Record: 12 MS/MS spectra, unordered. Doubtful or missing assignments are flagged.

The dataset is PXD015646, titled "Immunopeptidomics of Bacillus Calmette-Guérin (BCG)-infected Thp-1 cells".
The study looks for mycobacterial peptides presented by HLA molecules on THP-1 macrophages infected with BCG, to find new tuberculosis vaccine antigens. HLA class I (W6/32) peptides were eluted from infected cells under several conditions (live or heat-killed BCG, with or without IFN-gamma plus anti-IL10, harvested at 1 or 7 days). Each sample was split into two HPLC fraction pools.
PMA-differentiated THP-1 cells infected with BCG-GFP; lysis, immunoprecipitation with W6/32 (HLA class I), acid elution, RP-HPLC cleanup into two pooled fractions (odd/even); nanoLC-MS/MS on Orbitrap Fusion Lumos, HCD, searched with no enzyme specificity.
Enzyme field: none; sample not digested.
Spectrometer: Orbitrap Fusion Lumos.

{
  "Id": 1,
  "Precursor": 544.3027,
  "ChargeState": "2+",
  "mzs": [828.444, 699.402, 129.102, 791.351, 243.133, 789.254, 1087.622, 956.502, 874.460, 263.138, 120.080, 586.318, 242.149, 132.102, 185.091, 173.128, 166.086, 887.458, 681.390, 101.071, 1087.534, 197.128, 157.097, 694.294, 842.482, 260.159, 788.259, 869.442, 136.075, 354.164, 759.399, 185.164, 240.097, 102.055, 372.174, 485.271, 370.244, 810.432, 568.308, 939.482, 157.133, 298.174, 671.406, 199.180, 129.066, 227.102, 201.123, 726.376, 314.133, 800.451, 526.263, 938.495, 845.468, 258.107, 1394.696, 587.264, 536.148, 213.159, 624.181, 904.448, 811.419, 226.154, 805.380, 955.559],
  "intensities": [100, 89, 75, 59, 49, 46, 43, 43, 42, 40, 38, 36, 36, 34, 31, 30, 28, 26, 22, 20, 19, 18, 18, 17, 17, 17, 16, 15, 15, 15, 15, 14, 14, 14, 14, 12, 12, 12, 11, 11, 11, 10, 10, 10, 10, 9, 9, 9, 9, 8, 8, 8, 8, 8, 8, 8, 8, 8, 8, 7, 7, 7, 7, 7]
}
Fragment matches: 132.102 = y(1) +L, 260.159 = y(2) +Q, 258.107 = b(2) +QE, 586.318 = b(5) +KLS, 699.402 = b(6) +L, 828.444 = b(7) +E, 956.502 = b(8) +Q, 242.149 = y(2)-H2O, 243.133 = y(2)-NH3, 372.174 = y(3)-NH3, 240.097 = b(2)-H2O, 568.308 = b(5)-H2O, 681.390 = b(6)-H2O, 810.432 = b(7)-H2O, 811.419 = b(7)-NH3, 938.495 = b(8)-H2O, 939.482 = b(8)-NH3, 101.071 = a(1), 671.406 = a(6), 800.451 = a(7), 102.055 = imm. E
Likeliest peptide: QEKLSLEQL
Certainty: 70%
Runners-up: SLKQELEQL (10%); KLQDTLEQI (10%)
The fragments do not clearly separate these candidates.

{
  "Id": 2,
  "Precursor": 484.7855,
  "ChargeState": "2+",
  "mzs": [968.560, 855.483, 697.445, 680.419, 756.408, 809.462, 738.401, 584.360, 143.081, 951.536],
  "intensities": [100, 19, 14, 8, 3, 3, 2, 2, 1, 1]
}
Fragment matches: 697.445 = y(6), 738.401 = b(7), 680.419 = y(6)-NH3, 968.560 = precursor
Likeliest peptide: AEAPRGRVL
Certainty: 80%
Runners-up: AAEPRGRVL (5%)
These differ by one swap of neighbours.

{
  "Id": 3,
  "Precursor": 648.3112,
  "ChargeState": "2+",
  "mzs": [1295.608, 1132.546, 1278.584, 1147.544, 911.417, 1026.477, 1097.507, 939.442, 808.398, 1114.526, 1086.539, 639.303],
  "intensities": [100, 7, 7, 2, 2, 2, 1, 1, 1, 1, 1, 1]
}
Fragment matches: 911.417 = y(7), 1114.526 = b(9), 1147.544 = y(9)-NH3, 808.398 = b(6)-NH3, 939.442 = b(7)-NH3, 1026.477 = b(8)-NH3, 1097.507 = b(9)-NH3, 1086.539 = a(9), 639.303 = precursor-H2O 2+, 1295.608 = precursor
Likeliest peptide: MPRHRFMSAY
Certainty: 60%
Runners-up: something unlisted (40%)

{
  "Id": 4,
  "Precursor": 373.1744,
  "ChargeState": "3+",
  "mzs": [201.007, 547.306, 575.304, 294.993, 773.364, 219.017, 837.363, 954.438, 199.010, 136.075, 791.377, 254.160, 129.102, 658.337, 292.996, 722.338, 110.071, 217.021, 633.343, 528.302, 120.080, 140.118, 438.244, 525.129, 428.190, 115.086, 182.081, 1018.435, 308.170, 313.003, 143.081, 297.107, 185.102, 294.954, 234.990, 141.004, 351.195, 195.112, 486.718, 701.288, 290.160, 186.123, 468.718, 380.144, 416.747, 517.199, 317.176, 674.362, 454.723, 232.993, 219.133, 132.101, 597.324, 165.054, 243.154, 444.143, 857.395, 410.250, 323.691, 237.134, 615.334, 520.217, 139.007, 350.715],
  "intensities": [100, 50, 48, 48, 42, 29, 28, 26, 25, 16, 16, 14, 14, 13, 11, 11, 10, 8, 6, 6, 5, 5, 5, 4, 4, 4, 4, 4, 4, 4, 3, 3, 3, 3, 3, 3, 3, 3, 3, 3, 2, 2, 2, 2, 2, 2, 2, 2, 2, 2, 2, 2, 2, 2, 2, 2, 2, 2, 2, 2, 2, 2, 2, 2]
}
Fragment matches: 182.081 = y(1) +Y, 297.107 = y(2) +D, 444.143 = y(3) +M(ox), 1018.435 = y(8), 674.362 = b(6), 468.718 = b(8) 2+ +M(ox)D, 380.144 = y(3)-CH4SO, 517.199 = y(4)-CH4SO, 701.288 = y(6)-CH4SO, 954.438 = y(8)-CH4SO, 110.071 = imm. H, 136.075 = imm. Y
Likeliest peptide: VPRPSHM(ox)DY
Certainty: 90%
Residues the ladder does not order: P2-H6

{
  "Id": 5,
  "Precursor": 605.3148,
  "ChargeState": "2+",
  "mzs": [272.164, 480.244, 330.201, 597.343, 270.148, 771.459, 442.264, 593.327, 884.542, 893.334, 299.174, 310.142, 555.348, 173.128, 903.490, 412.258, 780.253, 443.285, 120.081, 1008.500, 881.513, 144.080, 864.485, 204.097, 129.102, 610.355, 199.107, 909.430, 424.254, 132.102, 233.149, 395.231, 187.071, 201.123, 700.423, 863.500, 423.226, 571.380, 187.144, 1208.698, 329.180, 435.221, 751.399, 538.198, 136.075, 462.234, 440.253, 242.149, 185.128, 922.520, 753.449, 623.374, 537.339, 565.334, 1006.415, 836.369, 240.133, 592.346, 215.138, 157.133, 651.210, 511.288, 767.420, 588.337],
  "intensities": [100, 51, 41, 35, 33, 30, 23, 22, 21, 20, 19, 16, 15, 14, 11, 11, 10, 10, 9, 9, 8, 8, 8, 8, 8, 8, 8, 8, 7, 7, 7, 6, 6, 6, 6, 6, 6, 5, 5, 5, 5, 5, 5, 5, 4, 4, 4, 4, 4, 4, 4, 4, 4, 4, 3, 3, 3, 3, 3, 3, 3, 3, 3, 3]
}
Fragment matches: no ion series assigned
Likeliest peptide: none found

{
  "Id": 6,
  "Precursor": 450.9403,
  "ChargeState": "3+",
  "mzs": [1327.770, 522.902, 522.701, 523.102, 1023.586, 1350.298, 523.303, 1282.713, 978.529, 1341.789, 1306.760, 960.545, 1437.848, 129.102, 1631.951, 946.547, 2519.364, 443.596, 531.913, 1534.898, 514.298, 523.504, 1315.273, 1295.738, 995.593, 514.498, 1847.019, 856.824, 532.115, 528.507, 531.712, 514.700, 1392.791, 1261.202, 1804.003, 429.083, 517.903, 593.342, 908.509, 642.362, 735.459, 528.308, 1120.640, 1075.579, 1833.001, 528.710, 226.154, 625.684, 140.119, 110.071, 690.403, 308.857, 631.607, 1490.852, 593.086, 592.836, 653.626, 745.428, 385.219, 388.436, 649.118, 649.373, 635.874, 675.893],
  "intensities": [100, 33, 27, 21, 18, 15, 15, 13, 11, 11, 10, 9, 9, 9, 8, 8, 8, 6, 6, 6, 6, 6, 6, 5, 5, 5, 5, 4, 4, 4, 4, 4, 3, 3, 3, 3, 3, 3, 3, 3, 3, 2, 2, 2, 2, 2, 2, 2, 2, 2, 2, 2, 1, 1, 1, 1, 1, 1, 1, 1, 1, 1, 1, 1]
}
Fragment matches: no ion series assigned
Likeliest peptide: none found

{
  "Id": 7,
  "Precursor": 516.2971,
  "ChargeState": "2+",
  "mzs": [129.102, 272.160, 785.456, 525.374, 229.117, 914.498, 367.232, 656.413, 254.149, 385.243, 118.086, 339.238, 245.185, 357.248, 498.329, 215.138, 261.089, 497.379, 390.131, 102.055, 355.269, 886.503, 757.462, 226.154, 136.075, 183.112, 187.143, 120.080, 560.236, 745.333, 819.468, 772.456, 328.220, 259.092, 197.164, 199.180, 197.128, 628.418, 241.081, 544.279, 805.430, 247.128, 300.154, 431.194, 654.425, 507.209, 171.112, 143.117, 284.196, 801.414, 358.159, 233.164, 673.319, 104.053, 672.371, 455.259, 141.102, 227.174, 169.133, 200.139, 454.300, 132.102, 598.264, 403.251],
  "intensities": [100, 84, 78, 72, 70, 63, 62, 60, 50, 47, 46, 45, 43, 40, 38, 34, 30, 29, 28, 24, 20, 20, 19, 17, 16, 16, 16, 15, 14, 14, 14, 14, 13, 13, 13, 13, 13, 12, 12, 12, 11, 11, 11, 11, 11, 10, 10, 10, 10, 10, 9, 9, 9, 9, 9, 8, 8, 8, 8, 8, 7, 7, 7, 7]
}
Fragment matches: 118.086 = y(1) +V, 247.128 = y(2) +E, 507.209 = y(4) +ME, 355.269 = b(3) +KII, 525.374 = b(5) +GI, 656.413 = b(6) +M, 785.456 = b(7) +E, 914.498 = b(8) +E, 229.117 = y(2)-H2O, 358.159 = y(3)-H2O, 497.379 = a(5), 628.418 = a(6), 757.462 = a(7), 886.503 = a(8), 284.196 = int IIG, 390.131 = int MEE, 431.194 = int GIME, 102.055 = imm. E, 104.053 = imm. M
Likeliest peptide: KIIGIMEEV
Certainty: 90%
Residues the ladder does not order: K1-I3, G4-I5

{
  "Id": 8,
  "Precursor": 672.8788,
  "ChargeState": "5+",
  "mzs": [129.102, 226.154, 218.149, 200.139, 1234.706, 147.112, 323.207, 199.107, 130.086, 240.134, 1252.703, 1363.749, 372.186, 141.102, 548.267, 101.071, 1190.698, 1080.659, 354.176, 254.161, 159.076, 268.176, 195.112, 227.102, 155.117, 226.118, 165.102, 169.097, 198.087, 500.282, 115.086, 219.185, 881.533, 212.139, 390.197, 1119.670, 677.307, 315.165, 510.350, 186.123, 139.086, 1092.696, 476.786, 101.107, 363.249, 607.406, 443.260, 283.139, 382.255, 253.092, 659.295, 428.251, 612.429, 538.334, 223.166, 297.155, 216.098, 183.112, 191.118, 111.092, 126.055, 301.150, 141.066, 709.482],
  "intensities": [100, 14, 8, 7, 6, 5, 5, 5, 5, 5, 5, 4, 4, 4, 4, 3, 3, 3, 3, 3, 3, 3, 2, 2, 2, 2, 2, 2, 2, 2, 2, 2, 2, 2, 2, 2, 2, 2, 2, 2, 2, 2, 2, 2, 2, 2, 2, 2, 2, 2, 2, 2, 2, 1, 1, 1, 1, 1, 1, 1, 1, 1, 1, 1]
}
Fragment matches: no ion series assigned
Likeliest peptide: unidentified

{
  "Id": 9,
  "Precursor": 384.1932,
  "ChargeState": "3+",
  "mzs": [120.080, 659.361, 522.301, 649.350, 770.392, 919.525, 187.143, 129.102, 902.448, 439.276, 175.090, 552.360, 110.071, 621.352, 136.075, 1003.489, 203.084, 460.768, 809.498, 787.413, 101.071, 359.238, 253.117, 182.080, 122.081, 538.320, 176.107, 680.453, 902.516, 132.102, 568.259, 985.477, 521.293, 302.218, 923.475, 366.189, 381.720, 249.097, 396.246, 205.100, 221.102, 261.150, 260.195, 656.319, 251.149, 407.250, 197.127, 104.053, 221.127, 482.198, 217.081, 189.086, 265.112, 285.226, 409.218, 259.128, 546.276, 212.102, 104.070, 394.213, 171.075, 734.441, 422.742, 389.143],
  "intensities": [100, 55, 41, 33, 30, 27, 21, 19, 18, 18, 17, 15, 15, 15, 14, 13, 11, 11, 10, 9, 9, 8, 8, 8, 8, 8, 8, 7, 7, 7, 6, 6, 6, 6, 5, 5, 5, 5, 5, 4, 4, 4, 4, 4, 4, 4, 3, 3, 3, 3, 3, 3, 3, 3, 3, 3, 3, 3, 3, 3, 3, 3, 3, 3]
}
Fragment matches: 132.102 = y(1) +L, 359.238 = y(3) +RA, 522.301 = y(4) +Y, 659.361 = y(5) +H, 787.413 = y(6) +Q, 394.213 = y(6) 2+, 902.448 = y(7) +D, 1003.489 = y(8) +T, 770.392 = y(6)-NH3, 985.477 = y(8)-H2O, 221.127 = a(2), 189.086 = int TD-CO, 217.081 = int TD, 482.198 = int TDQH, 101.071 = imm. Q, 110.071 = imm. H, 120.080 = imm. F, 136.075 = imm. Y
Likeliest peptide: FTDQHYRAL
Certainty: 99%
Residues the ladder does not order: R7-A8

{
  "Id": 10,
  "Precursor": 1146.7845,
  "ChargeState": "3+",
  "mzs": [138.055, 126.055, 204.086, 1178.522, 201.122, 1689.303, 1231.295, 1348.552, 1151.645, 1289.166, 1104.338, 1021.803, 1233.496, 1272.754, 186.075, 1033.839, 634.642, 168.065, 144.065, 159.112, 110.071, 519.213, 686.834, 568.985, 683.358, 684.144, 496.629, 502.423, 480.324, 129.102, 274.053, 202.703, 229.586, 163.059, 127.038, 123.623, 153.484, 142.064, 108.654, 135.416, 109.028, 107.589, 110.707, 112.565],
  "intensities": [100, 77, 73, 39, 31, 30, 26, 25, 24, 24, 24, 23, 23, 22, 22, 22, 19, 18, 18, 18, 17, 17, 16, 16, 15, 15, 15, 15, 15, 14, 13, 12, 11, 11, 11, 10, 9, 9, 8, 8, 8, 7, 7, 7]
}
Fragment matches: no ion series assigned
Likeliest peptide: no peptide assigned

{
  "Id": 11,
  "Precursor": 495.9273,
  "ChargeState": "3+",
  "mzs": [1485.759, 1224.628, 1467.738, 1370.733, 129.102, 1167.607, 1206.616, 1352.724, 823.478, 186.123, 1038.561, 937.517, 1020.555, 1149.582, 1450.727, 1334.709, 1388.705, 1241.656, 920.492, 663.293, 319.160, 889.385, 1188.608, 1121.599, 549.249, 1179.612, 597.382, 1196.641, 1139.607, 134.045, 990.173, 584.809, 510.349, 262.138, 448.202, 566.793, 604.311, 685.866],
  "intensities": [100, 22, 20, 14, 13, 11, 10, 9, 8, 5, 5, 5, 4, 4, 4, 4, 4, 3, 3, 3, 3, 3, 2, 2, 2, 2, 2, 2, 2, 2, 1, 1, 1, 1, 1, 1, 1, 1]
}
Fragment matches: no ion series assigned
Likeliest peptide: no peptide assigned

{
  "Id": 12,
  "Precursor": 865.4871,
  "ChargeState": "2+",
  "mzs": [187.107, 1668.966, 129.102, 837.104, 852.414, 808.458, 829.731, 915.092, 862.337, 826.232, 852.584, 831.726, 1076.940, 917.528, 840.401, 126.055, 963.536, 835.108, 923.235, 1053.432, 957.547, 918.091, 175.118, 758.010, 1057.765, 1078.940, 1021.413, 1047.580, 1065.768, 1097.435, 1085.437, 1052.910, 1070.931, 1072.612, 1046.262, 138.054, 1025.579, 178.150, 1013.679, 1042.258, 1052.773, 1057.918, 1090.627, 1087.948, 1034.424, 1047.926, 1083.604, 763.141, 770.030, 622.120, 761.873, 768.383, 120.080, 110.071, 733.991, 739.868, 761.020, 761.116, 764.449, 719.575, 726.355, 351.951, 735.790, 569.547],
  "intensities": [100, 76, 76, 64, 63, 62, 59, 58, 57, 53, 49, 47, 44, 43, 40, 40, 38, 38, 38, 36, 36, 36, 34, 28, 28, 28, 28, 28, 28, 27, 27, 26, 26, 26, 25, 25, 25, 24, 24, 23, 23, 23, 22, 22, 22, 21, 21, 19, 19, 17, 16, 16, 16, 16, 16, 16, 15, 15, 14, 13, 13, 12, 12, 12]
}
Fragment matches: no ion series assigned
Likeliest peptide: not identified